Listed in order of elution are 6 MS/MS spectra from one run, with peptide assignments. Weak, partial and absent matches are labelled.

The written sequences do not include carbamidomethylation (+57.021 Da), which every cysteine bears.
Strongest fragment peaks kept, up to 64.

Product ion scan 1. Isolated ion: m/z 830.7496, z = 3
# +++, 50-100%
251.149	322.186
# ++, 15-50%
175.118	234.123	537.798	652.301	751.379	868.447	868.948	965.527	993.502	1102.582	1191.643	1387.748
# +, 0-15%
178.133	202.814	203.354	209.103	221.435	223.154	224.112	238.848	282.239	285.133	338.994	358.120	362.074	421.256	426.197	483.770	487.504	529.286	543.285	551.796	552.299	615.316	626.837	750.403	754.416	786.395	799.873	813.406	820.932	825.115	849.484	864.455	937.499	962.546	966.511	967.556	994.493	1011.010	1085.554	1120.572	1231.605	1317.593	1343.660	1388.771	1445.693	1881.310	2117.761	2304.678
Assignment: LHANGTLHSLDVTHELVGSADFR with an M+1 precursor
Confidence: likely
Lower-ranked matches: LHAN[Deamidated]GTLHSLDVTHELVGSADFR [unlikely]
The extra dalton could be deamidation or an isotope peak.
From protein: DNA gyrase subunit B (gyrB, A0A0K2G792)
Observed mass: 2489.227 Da (M+1 peak)
Peak assignments under the best match:
175.118: y1
223.154: a2
251.149: b2
322.186: b3
652.301: y6
751.379: y7
813.406: b15 2+
864.455: y8
993.502: y9
1231.605: y11
1445.693: y13

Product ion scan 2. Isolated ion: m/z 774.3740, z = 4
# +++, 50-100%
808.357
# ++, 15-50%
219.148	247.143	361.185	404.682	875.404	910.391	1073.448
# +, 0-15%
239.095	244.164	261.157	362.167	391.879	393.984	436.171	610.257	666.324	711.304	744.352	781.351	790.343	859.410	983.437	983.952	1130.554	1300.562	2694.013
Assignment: KTQPMTGMPLALKDNLCTEGVPTTCSSR with an M+1 precursor
Confidence: possible
Observed mass: 3093.467 Da (M+1 peak)
Peak assignments:
404.682: y7 2+
610.257: y5
711.304: y6
790.343: y7-H2O
808.357: y7
875.404: b8

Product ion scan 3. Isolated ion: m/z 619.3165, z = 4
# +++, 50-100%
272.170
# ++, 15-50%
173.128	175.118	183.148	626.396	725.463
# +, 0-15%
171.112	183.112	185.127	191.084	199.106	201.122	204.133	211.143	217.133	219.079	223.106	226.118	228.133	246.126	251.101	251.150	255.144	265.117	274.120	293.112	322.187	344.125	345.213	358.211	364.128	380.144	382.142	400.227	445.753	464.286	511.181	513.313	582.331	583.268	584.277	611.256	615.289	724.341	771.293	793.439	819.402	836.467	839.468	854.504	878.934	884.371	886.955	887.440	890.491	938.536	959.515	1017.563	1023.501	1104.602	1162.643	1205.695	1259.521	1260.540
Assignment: AGVSICIDNMHIPTKKEDFIGK with an M+1 precursor
Confidence: likely
Observed mass: 2473.237 Da (M+1 peak)
Peak assignments:
204.133: y2
228.133: b3
322.187: y8 3+
464.286: y4
819.402: b15 2+
836.467: y7
886.955: y15 2+
1023.501: y17 2+
1162.643: y10

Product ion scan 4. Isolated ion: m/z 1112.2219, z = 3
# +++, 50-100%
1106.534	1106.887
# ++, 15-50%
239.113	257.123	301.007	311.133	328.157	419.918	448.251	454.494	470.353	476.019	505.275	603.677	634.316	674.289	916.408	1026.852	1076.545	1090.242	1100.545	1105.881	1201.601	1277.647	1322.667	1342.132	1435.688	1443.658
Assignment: QQAPEHLEHLTVQ[Deamidated]RPWGSYTVLEEGPGFK
Confidence: possible
Lower-ranked matches: QQAPEHLEHLTVQRPWGSYTVLEEGPGFK with an M+1 precursor [possible]
The extra dalton could be deamidation or an isotope peak.
From protein: mannose-1-phosphate guanylyltransferase (cpsB, A0A0K2GG84)
Observed mass: 3333.644 Da
Peak assignments under the best match:
239.113: b2-H2O
257.123: b2
311.133: b3-NH3
328.157: b3
448.251: y4
505.275: y5
634.316: y6
674.289: b6-NH3
916.408: b8-NH3
1076.545: y10
1106.534: precursor-NH3 3+
1201.601: y21 2+
1277.647: b22-H2O 2+
1322.667: y23 2+
1435.688: b25-NH3 2+

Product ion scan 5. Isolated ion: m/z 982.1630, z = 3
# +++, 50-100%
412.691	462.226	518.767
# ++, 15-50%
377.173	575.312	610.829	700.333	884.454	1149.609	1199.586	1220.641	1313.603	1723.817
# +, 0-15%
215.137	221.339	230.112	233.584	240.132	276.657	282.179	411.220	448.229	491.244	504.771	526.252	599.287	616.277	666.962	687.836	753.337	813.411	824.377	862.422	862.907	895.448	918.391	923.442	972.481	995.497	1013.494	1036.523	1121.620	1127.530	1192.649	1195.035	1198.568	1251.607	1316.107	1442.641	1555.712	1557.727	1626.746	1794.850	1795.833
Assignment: DRSWAHAVLIAPALEDANEALTHTADR with an M+1 precursor
Confidence: confident
From protein: Outer membrane lipoprotein BamD-like domain-containing protein (NITMOv2_2231, A0A0K2GDF4)
Observed mass: 2943.467 Da (M+1 peak)
Peak assignments:
215.137: int. LT
240.132: int. APA
282.179: int. IAP
377.173: b6 2+
411.220: int. PALE
412.691: b7 2+
462.226: y4
518.767: b9 2+
575.312: b10 2+
599.287: y5
610.829: b11 2+
616.277: b5
700.333: y6
753.337: b6
813.411: y7
824.377: b7
862.422: y16 2+
884.454: y8
895.448: a8
923.442: b8
995.497: y9-H2O
1013.494: y9
1036.523: b9
1121.620: a10
1127.530: y10
1149.609: b10
1192.649: a11
1198.568: y11
1220.641: b11
1313.603: y12
1442.641: y13
1555.712: y14
1626.746: y15
1723.817: y16
1794.850: y17

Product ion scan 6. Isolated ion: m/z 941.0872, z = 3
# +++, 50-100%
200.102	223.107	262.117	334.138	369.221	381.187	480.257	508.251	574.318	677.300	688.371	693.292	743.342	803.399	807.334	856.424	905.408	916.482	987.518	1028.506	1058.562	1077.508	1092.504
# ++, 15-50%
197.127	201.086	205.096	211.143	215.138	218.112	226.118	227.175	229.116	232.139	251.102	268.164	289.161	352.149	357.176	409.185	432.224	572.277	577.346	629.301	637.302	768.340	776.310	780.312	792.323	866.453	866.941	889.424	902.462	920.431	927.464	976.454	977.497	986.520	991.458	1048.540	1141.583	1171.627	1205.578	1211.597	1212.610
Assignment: GFGFVEMSSDSEAQAAITALNGAEM[Oxidation]GGR with an M+2 precursor
Confidence: probable
Lower-ranked matches: GFGFVEMSSDSEAQ[Deamidated]AAITALNGAEM[Oxidation]GGR with an M+1 precursor [unlikely]
The extra dalton could be deamidation or an isotope peak.
From protein: Putative RNA-binding protein RbpF (rbpF, A0A0K2GHG7)
Observed mass: 2820.240 Da (M+2 peak)
Peak assignments under the best match:
205.096: b2
232.139: y2
262.117: b3
289.161: y3
381.187: a4
409.185: b4
480.257: a5
508.251: b5
572.277: y6-CH4SO
629.301: y7-CH4SO
637.302: b6
693.292: y7
743.342: y8-CH4SO
768.340: b7
807.334: y8
856.424: y9-CH4SO
920.431: y9
927.464: y10-CH4SO
991.458: y10
1028.506: y11-CH4SO
1092.504: y11
1205.578: y12

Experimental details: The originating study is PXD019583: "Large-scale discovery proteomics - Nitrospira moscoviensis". Derived from Nitrospira moscoviensis. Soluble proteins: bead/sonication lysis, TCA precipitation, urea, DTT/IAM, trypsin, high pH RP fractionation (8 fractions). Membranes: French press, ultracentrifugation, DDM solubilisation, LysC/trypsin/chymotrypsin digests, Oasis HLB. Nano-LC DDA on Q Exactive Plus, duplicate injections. Experimental condition: run type: fraction series; strain: M-1; genome: NZ_CP011801.1; material: cells; medium: NOB mineral salts medium with nitrite; setting: membrane bioreactor, steady state; extract: soluble protein fraction, high pH reversed-phase fractionated; fraction: high pH fraction 6. Enzyme: trypsin.